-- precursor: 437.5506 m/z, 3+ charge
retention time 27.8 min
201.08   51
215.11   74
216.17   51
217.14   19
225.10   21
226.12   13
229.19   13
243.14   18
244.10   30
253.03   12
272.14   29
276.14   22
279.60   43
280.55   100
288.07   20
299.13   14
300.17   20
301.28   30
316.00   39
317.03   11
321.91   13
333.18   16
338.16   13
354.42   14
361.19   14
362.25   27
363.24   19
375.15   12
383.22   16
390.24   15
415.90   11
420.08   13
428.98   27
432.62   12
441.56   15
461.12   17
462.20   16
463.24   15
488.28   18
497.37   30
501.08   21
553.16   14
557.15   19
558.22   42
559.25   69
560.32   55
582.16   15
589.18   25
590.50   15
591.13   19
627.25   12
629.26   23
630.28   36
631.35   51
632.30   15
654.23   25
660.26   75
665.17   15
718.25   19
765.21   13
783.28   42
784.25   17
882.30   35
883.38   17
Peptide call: IWEVETDHGPK
Confidence in the match: 99%
Modified residues: none; Formula: C59H87N15O19; Calculated mass: 1309.6303 Da; Intensity explained: 17%; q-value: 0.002; Stretches of unproven order: I1-W2, D7-H8, P10-K11
Explained peaks: {"783.28": "y7", "882.30": "y8", "301.28": "y3", "244.10": "y2", "272.14": "a2", "654.23": "y6", "300.17": "b2", "883.38": "y8+i", "784.25": "y7+i", "441.56": "y8^2", "553.16": "y5"}

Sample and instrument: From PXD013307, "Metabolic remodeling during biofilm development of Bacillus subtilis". Sample source (organism): Bacillus subtilis subsp. subtilis NCIB 3610 = ATCC 6051 = DSM 10. Proteolytic enzyme: trypsin. Method used for fragmentation: HCD. The fragment scans are low resolution (about ±0.5 m/z).